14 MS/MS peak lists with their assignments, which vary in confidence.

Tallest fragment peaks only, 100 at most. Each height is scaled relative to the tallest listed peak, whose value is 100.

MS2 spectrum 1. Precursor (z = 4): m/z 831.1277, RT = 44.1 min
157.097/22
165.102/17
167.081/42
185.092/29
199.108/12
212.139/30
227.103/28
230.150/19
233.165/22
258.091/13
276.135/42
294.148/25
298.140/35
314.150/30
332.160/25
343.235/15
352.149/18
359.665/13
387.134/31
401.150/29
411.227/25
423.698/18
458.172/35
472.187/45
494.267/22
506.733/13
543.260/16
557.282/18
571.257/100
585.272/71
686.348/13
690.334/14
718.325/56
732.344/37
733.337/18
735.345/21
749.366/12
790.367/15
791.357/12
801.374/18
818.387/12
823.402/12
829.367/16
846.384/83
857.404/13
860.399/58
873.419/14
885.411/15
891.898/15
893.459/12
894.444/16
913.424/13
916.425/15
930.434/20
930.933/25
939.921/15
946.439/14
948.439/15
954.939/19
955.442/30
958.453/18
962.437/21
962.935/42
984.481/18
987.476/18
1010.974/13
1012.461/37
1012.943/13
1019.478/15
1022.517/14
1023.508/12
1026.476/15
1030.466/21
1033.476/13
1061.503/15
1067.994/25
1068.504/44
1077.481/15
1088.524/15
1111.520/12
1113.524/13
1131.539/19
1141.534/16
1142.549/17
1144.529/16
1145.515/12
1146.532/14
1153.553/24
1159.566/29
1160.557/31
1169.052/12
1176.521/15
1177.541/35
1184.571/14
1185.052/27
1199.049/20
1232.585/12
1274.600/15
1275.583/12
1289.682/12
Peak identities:
ion	m/z
y2-64	230.150
b2	258.091
y2	294.148
y3-64	343.235
b3	387.134
b4	458.172
y4	494.267
a5	543.260
b5	571.257
a6	690.334
b6	718.325
a7	818.387
b7-17	829.367
b7	846.384
y7	857.404
y24^3+	955.442
y8	958.453
y9-64	1023.508
y10-64	1160.557
Sequence: C(cam)PEALFQPC(cam)FLGMESC(cam)GIHETTFN(deam)SIM(ox)K [0.45]; alternatively C(cam)PEALFQPC(cam)FLGMESC(cam)GIHETTFNSIM(ox)K at M+1 [0.25]; alternatively other [0.30]
The extra dalton could be deamidation or an isotope peak.
Measured neutral mass: 3320.482 Da

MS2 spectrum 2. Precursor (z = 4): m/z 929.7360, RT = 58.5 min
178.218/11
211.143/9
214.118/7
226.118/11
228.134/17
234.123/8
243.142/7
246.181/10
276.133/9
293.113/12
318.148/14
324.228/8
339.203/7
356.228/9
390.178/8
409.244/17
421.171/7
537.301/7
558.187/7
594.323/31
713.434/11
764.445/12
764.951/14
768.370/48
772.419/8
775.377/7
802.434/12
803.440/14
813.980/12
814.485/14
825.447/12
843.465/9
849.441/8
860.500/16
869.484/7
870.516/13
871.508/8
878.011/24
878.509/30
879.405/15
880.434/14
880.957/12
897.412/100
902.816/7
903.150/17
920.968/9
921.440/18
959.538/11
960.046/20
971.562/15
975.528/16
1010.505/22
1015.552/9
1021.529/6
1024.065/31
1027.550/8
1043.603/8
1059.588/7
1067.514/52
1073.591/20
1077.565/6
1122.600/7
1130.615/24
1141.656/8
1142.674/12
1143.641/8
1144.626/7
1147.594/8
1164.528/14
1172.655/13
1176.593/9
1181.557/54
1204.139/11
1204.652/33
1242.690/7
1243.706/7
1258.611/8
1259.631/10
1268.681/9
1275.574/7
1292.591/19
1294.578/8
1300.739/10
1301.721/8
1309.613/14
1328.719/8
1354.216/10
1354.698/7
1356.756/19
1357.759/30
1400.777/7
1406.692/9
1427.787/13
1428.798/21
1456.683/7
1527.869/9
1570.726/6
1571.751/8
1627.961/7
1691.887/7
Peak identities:
ion	m/z
int PL	211.143
int VN	214.118
b2	228.134
int NK	243.142
y2	246.181
int FQ	276.133
int YE	293.113
int PLI	324.228
b3-17	339.203
b3	356.228
int NFQ	390.178
y3	409.244
int QYE	421.171
y5	537.301
y6	594.323
b6	713.434
b13^2+	764.445
b13^2+ 13C	764.951
y7	768.370
b14^2+	813.980
b14^2+ 13C	814.485
b7-17	843.465
b7	860.500
b15^2+	878.011
b15^2+ 13C	878.509
y8-18	879.405
y8	897.412
b23^3+	902.816
b23^3+ 13C	903.150
b16^2+	959.538
b16^2+ 13C	960.046
b8	975.528
y9	1010.505
b17-17^2+	1015.552
b17^2+	1024.065
y10	1067.514
b18^2+	1073.591
b19^2+	1130.615
y11-17	1164.528
y11	1181.557
b20^2+	1204.139
b10	1204.652
y12-17	1292.591
b11	1301.721
y12	1309.613
y13	1456.683
b13	1527.869
y14	1570.726
Sequence: LNKPFLFDTKPLIVQYEVNFQNGIEC(pam)GGAYVK [0.75]; alternatively other [0.25]
Measured neutral mass: 3714.915 Da

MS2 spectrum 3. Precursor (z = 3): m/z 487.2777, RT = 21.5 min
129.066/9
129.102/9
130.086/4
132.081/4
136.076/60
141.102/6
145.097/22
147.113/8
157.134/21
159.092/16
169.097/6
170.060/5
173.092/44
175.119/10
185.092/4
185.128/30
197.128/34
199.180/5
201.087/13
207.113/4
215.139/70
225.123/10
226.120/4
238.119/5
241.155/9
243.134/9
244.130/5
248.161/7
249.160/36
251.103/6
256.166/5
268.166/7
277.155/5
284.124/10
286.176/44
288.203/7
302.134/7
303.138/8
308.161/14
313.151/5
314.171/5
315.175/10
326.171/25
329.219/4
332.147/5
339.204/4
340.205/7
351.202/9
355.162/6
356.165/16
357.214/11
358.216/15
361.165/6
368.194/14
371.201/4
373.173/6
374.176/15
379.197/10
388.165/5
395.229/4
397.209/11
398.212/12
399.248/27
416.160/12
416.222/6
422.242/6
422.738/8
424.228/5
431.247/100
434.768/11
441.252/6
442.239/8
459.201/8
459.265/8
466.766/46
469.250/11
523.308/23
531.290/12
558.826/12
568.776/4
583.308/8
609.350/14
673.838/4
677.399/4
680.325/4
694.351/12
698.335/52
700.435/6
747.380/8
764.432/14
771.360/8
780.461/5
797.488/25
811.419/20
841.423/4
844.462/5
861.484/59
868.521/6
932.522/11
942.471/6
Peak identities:
ion	m/z
y1-18	129.102
y1-17	130.086
y1	147.113
a2	215.139
b2-18	225.123
b2	243.134
int ALA	256.166
int ITA-18	268.166
int ITA	286.176
b3-18	326.171
y5^2+	339.204
int TALA	357.214
b4-18	397.209
y7-18^2+	422.242
y7-17^2+	422.738
y7^2+	431.247
y8^2+	466.766
y9^2+	523.308
y10^2+	558.826
y11^2+	609.350
y5	677.399
y6	764.432
y7-17	844.462
y7	861.484
y8	932.522
Sequence: EITALAPSTM(cam)KIK [0.65]; alternatively EITALAPSTMK(cam)IK [0.05]; alternatively other [0.30]
The site of the modification is ambiguous.
Measured neutral mass: 1458.811 Da

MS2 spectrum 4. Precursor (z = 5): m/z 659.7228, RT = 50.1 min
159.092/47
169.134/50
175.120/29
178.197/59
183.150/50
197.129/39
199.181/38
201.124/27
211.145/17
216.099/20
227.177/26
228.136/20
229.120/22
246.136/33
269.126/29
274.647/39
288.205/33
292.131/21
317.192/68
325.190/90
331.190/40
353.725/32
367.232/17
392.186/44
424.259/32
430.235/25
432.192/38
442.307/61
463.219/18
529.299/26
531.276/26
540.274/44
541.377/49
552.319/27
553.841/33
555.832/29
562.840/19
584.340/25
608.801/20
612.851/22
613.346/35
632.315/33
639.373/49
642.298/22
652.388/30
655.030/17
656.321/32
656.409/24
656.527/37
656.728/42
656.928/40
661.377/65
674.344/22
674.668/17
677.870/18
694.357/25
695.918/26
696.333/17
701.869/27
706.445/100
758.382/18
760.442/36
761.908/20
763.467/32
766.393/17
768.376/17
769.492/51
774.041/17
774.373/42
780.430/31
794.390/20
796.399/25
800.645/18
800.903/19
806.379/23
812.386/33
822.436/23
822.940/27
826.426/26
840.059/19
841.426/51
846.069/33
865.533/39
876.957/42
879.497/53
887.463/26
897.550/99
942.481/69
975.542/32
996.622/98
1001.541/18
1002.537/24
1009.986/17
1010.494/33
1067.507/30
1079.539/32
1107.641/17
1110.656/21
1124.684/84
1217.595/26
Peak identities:
ion	m/z
imm W	159.092
y1	175.120
a2	183.150
b2	211.145
y2	288.205
y7-17^2+	463.219
y8-18^2+	531.276
y8^2+	540.274
y9^2+	608.801
prec-17^5+	656.321
prec-17^5+ 13C	656.527
prec-17^5+ 13C2	656.728
prec-17^5+ 13C3	656.928
y5	694.357
b12^2+	696.333
y11^2+	758.382
b7	760.442
y17^3+	774.041
y17^3+ 13C	774.373
y12^2+	822.436
y12^2+ 13C	822.940
y6	841.426
y7	942.481
b9	975.542
y15^2+	1009.986
y15^2+ 13C	1010.494
y16^2+	1067.507
y8	1079.539
Sequence: PIEHGIITNWDDMEKIWHHTFYNELR [0.99]
PTMs: none | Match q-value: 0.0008 | Measured neutral mass: 3293.578 Da

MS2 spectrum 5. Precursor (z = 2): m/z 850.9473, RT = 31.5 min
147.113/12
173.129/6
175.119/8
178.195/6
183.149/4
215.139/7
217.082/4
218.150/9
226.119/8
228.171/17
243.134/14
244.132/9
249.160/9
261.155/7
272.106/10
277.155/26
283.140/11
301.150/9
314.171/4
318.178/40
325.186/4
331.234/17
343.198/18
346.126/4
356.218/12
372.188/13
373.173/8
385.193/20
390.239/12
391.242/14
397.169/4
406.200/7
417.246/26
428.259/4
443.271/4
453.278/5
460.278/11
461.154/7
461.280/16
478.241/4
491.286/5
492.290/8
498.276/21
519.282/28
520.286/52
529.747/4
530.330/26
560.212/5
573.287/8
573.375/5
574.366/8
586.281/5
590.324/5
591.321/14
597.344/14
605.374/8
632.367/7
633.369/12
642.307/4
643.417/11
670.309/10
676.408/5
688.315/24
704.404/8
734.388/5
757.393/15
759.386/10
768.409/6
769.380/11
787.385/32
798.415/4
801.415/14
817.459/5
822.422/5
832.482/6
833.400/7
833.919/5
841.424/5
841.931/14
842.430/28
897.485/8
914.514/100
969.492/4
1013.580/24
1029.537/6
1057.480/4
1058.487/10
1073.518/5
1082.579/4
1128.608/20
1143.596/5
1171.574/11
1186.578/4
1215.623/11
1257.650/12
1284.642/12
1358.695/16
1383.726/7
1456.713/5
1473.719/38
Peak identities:
ion	m/z
y1	147.113
b2	228.171
y2-17	244.132
y2	261.155
y3-17	301.150
y3	318.178
b3-18	325.186
b3	343.198
y4	417.246
b9^2+	529.747
y5	530.330
b10^2+	586.281
y6	643.417
b14-17^2+	769.380
y14^2+	801.415
prec-18^2+	841.931
prec-17^2+	842.430
b9	1058.487
b10	1171.574
y11	1257.650
b11	1284.642
y12	1358.695
b12	1383.726
y13-17	1456.713
y13	1473.719
Sequence: VKDTDD(cam)VPMILVGNK [0.30]; alternatively VKDTD(cam)DVPMILVGNK [0.25]; alternatively VKDTDDVPM(cam)ILVGNK [0.15]; alternatively other [0.30]
The site of the modification is ambiguous.
Measured neutral mass: 1699.880 Da

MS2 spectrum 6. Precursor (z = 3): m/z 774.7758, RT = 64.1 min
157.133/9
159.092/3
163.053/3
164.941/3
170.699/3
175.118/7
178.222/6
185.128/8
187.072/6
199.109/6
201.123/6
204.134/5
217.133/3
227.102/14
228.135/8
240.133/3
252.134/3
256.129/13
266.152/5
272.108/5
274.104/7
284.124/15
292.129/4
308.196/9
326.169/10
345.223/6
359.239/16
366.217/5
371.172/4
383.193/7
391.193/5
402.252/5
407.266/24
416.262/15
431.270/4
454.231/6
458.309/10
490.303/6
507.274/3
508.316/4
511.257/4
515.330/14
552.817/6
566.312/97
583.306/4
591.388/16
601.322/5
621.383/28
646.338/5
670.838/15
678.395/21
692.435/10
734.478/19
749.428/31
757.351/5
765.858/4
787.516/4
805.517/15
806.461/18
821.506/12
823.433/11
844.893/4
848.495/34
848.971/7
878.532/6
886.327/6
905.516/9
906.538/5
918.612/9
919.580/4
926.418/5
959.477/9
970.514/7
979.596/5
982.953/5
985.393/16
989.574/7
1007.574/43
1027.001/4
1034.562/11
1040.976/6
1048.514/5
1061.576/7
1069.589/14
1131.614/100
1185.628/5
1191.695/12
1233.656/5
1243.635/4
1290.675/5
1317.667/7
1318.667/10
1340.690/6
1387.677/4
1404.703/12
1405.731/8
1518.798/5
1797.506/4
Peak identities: none made
Sequence: not identified
Measured neutral mass: 2321.306 Da

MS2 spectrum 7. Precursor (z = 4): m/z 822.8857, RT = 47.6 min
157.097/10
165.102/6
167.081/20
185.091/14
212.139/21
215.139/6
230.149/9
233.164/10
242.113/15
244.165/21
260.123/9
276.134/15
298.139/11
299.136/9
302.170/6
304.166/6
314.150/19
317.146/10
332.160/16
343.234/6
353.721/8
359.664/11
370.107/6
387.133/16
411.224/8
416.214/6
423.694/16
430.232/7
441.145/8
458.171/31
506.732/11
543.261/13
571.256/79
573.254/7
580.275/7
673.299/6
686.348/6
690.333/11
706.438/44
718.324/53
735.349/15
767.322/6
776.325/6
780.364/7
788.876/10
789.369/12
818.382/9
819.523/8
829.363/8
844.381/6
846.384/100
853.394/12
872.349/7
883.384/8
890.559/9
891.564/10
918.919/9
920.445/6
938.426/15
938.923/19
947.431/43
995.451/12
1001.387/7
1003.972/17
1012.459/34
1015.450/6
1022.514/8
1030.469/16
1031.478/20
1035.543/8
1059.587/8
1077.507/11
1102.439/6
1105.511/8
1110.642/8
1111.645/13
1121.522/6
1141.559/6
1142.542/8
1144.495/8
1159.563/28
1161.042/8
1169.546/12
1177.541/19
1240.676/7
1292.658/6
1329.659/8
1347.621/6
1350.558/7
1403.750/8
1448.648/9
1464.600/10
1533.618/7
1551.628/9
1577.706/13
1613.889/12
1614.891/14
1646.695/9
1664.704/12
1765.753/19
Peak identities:
ion	m/z
y4-17^2+	215.139
int PEA	298.139
b3	387.133
int PEAL	411.224
b4	458.171
a5	543.261
b5	571.256
int PEALFQ	686.348
a6	690.333
b6	718.324
prec-18^4+	818.382
b7-17	829.363
b7	846.384
b15-18	1765.753
Sequence: C(cam)PEALFQPC(cam)FLGM(ox)ESC(cam)GIHKTTFN(deam)SIVK [0.50]; alternatively C(cam)PEALFQPC(cam)FLGM(ox)ESC(cam)GIHKTTFNSIVK at M+1 [0.05]; alternatively other [0.45]
The extra dalton could be deamidation or an isotope peak.
Measured neutral mass: 3287.514 Da

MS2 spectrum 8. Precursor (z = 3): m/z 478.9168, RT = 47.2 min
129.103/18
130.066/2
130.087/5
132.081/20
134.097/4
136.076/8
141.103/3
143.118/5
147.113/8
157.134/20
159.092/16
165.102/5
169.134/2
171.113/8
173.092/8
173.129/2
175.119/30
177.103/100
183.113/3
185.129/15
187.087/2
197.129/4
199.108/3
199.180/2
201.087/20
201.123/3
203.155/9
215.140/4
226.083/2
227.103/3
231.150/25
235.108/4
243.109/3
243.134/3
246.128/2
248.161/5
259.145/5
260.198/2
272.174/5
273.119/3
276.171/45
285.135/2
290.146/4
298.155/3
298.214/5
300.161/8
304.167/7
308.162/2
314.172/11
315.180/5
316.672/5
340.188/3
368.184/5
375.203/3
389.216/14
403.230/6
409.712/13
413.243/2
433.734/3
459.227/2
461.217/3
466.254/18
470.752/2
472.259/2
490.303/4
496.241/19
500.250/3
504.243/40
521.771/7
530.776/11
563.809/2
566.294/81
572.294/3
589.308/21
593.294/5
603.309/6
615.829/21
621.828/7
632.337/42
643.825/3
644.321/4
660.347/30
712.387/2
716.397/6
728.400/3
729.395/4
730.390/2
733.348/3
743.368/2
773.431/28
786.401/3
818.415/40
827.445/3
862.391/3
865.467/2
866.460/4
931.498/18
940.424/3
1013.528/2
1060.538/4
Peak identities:
ion	m/z
int VA-28	143.118
imm W	159.092
int VA	171.113
int AE-28	173.092
y1	175.119
a1	177.103
int AE	201.087
int EL-28	215.140
int EL	243.134
y2-17	273.119
a2	276.171
y2	290.146
b2	304.167
y5-17^2+	308.162
int AEL	314.172
int WK	315.180
y5^2+	316.672
b3	375.203
y3	389.216
y6^2+	409.712
int VAEL	413.243
b7^2+	466.254
int AELW	500.250
b4	504.243
y8-18^2+	521.771
y8^2+	530.776
y9^2+	566.294
y10^2+	615.829
y5	632.337
y6	818.415
b7	931.498
y8	1060.538
Sequence: (cam)-FVAELWKDVDR [0.85]; alternatively other [0.15]
PTMs: carbamidomethylation on the N-terminus | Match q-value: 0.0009 | Protein: Myosin-10 (MYH10, P35580) | Residues: 614-624 | Organism: Homo sapiens | Measured neutral mass: 1433.729 Da

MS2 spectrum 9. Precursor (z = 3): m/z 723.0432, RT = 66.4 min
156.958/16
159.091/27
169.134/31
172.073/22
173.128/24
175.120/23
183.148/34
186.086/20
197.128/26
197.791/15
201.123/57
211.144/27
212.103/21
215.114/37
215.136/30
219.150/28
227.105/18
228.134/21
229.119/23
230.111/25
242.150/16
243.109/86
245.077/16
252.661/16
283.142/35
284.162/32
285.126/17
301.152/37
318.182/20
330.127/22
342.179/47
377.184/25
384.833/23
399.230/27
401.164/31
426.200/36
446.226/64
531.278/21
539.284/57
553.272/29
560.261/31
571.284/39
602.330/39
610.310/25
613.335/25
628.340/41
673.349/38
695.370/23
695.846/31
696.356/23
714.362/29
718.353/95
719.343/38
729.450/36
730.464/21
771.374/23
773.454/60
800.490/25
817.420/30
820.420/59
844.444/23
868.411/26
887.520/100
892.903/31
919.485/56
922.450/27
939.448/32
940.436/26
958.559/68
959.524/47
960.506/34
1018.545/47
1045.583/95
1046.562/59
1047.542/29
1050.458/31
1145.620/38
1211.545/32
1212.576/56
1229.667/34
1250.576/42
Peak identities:
ion	m/z
b1	172.073
y2-17	201.123
a2	215.114
b2	243.109
b3	342.179
int TQF	377.184
b4-17	426.200
b5-18	553.272
b5	571.284
b6	718.353
y7	729.450
y8	800.490
b7	817.420
y9	887.520
y10	958.559
y11	1045.583
Sequence: (cam)-NAVTQFVSSMSASADVLALAK [0.90]
PTMs: carbamidomethylation on the N-terminus | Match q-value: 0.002 | Measured neutral mass: 2166.108 Da

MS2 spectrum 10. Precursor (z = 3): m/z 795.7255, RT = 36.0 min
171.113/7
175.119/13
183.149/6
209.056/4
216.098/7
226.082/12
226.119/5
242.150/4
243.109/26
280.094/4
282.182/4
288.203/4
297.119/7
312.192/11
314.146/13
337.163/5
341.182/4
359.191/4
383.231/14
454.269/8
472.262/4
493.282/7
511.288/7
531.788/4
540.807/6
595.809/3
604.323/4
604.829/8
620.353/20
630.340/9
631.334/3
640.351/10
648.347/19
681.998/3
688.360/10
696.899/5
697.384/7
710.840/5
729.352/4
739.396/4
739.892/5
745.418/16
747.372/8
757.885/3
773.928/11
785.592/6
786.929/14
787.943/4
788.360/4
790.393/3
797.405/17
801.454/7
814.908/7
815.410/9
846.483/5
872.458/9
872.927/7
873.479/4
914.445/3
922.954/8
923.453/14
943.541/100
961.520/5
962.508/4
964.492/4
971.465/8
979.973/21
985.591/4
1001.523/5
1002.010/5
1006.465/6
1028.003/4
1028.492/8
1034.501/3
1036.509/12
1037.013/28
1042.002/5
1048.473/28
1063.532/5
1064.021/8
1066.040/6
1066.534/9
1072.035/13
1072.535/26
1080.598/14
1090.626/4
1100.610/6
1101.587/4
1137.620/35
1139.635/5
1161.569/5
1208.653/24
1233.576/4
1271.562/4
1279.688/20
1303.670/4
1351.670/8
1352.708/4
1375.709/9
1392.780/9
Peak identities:
ion	m/z
y1	175.119
b2-17	226.082
b2	243.109
b3-17	297.119
b3	314.146
y13^2+	757.885
y7	801.454
y14^2+	814.908
y14^2+ 13C	815.410
y16-17^2+	914.445
y16^2+	922.954
y16^2+ 13C	923.453
y17-17^2+	971.465
y17^2+	979.973
y9	985.591
y18-17^2+	1028.003
y18^2+	1036.509
y18^2+ 13C	1037.013
b19^2+	1042.002
y19-17^2+	1063.532
y19^2+	1072.035
y19^2+ 13C	1072.535
y10	1100.610
Sequence: NQALNTDNYGH(cam)DLASVQALQR [0.70]; alternatively other [0.30]
Measured neutral mass: 2384.155 Da

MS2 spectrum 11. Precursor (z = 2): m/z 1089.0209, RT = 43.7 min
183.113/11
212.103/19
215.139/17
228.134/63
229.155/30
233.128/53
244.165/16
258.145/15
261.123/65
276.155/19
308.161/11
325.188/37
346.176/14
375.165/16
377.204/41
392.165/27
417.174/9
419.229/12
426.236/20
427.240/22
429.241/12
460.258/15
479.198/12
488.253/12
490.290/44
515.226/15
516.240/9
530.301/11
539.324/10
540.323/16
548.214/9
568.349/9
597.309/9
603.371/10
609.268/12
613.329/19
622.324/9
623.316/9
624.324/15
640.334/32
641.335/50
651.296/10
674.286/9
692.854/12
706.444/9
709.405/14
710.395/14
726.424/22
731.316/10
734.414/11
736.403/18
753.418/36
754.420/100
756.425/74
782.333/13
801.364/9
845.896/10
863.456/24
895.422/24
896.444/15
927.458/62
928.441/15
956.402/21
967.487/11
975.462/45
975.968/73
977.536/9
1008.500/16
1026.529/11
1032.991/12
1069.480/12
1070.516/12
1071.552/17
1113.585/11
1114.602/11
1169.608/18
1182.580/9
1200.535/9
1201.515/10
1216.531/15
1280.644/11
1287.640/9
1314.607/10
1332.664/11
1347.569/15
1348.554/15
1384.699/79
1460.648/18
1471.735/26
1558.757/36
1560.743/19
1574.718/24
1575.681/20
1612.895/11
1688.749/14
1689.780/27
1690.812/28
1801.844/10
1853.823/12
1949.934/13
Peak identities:
ion	m/z
b2	228.134
y2-18	258.145
y2	276.155
b3-17	308.161
b3	325.188
int NPY	375.165
y3	377.204
int PYM	392.165
a4	460.258
int PYMS	479.198
b4	488.253
y4	490.290
y5	603.371
int PC(pam)HIE	651.296
y11^2+	692.854
y6	734.414
int PC(pam)HIEM	782.333
y7	863.456
y16^2+	975.462
y16^2+ 13C	975.968
y9	1113.585
b10	1201.515
y10	1287.640
b11	1314.607
y11	1384.699
y12	1471.735
y13	1558.757
y14	1689.780
y16	1949.934
Sequence: INPYMSSPC(pam)HIEMILTEK [0.90]
PTMs: propionamide on C9 | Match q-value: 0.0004 | Protein: Large ribosomal subunit protein uL22 (RPL17, P18621) | Residues: 136-153 | Organism: Homo sapiens | Measured neutral mass: 2176.027 Da

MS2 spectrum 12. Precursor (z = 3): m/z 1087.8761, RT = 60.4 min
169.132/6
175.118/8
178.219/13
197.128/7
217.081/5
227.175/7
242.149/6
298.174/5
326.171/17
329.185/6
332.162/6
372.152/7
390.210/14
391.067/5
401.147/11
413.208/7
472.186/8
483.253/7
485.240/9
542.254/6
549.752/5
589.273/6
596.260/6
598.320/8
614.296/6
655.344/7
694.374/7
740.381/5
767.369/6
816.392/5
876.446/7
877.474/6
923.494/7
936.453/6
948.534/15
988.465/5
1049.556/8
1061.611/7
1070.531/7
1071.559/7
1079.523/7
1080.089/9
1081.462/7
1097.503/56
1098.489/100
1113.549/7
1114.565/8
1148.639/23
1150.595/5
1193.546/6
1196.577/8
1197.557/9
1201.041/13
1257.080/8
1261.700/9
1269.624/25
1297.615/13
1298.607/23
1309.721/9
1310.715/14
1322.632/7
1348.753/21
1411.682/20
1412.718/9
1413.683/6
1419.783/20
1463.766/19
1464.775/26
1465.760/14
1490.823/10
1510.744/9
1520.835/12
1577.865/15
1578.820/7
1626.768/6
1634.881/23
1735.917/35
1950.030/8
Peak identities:
ion	m/z
y1	175.118
int PAY	332.162
b3-17	372.152
y3	390.210
b4-17	485.240
y9^2+	549.752
b16^2+	876.446
b8	936.453
y9-17	1081.462
y9	1098.489
y10	1197.557
b11	1269.624
y11	1298.607
y12	1411.682
b13	1465.760
y13	1510.744
Sequence: MKEIAEAYLGYPVTNAVITVPAYFN(deam)DSQR [0.80]; alternatively other [0.20]
Measured neutral mass: 3260.606 Da

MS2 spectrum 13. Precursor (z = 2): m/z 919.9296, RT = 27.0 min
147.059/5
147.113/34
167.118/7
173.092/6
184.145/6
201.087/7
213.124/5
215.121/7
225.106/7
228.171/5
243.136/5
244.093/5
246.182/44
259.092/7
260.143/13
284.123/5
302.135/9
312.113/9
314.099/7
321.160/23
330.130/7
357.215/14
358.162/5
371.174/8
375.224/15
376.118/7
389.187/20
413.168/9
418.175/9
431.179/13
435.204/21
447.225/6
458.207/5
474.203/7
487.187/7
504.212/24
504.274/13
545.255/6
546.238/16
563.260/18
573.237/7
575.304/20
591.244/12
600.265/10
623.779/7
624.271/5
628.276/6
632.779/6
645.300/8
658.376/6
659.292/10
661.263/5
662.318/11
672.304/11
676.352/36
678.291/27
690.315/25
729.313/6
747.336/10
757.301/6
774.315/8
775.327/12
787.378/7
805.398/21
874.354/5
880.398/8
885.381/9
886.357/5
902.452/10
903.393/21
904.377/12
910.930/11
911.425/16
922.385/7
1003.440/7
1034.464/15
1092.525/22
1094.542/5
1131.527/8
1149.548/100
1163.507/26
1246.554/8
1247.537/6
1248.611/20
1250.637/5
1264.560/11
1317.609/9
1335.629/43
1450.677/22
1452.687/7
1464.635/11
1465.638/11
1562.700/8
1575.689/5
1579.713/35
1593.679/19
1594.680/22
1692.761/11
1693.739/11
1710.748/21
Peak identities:
ion	m/z
y1	147.113
int TA	173.092
int AE	201.087
y2-18	228.171
int LE	243.136
y2	246.182
int EE	259.092
b2	260.143
int DSV-18	284.123
int DSV	302.135
int AEE	330.130
y3-18	357.215
int EEV	358.162
b3-18	371.174
y3	375.224
int MED	376.118
b3	389.187
int SVGC(pam)	418.175
int EDSV	431.179
int GC(pam)LE	474.203
b4-17	487.187
b4	504.212
b5-18	573.237
y5	575.304
b5	591.244
b11-18^2+	623.779
b11-17^2+	624.271
b11^2+	632.779
b12-18^2+	659.292
a6	662.318
b6-18	672.304
y6	676.352
b6	690.315
b7	747.336
y7-18	787.378
y7	805.398
prec-18^2+	910.930
prec-17^2+	911.425
b9	1034.464
y9	1092.525
y10-18	1131.527
y10	1149.548
b10	1163.507
b11-18	1246.554
b11-17	1247.537
y11	1248.611
b11	1264.560
y13	1450.677
b13	1464.635
b13 13C	1465.638
y14-17	1562.700
y14	1579.713
b14	1593.679
b14 13C	1594.680
b15	1692.761
y15-17	1693.739
y15	1710.748
Sequence: KMEDSVGC(pam)LETAEEVK [0.75]; alternatively other [0.25]
Measured neutral mass: 1837.845 Da

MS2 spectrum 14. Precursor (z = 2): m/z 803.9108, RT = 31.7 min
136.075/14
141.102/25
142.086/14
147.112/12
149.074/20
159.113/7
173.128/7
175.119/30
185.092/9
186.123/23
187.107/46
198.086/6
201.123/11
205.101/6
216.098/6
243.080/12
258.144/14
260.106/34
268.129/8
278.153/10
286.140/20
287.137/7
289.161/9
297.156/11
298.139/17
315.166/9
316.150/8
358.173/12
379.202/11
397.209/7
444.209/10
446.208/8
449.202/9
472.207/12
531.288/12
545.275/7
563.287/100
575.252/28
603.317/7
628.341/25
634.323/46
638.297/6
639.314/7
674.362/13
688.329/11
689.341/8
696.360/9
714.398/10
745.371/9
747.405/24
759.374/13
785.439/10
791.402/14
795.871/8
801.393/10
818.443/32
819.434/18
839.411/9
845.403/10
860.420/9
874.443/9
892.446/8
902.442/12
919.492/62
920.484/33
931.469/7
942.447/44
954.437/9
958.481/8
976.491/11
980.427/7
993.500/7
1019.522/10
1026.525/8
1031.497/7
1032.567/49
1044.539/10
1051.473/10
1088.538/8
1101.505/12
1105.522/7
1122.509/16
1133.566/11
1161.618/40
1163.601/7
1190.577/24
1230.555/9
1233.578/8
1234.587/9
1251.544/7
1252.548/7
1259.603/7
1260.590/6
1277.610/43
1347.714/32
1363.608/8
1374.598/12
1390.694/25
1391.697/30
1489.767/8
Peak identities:
ion	m/z
y1	147.112
b2-17	243.080
b2	260.106
int PST-18	268.129
y2	278.153
int PST	286.140
y3	379.202
int QK(cm)E	444.209
b3	446.208
y4-17	449.202
y5-18	545.275
y5	563.287
b4	575.252
y6	634.323
y12^2+	674.362
b5	688.329
y7	747.405
y8	818.443
b7	860.420
y9	919.492
b9-18	1026.525
y10	1032.567
b9	1044.539
y11	1161.618
y12	1347.714
Sequence: MQK(cm)EITALAPSTMK [0.75]; alternatively other [0.25]
Measured neutral mass: 1605.807 Da

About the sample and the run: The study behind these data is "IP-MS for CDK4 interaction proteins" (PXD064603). The sample under study is from Homo sapiens. The protease used was trypsin. Fragment spectra were generated by HCD and measured on Orbitrap Fusion Lumos.